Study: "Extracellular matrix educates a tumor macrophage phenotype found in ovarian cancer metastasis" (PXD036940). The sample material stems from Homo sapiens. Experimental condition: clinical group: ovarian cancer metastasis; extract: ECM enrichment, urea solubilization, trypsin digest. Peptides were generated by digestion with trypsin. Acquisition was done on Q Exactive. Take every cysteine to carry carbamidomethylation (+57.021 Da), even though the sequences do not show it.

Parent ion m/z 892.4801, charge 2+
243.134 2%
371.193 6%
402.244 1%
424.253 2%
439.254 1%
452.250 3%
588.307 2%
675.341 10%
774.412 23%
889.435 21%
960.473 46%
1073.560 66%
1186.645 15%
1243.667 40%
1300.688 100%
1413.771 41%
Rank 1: LEQLGGLLAN(deam)VSGELGGR, probability 99%
Chemical formula: C76H130N22O27 | Matched intensity: 98% | Source protein: EMILIN-1 (EMILIN1, Q9Y6C2) | Position in protein: 446-463 | Neutral mass: 1782.946 Da | Order taken from the database: L1-E2, G13-E14, L15-R18
Annotated peaks: [(243.13, "b2"), (371.19, "b3"), (402.24, "y4"), (588.31, "y6"), (675.34, "y7"), (774.41, "y8"), (889.44, "y9"), (960.47, "y10"), (1073.56, "y11"), (1186.65, "y12"), (1243.67, "y13"), (1300.69, "y14"), (1413.77, "y15")]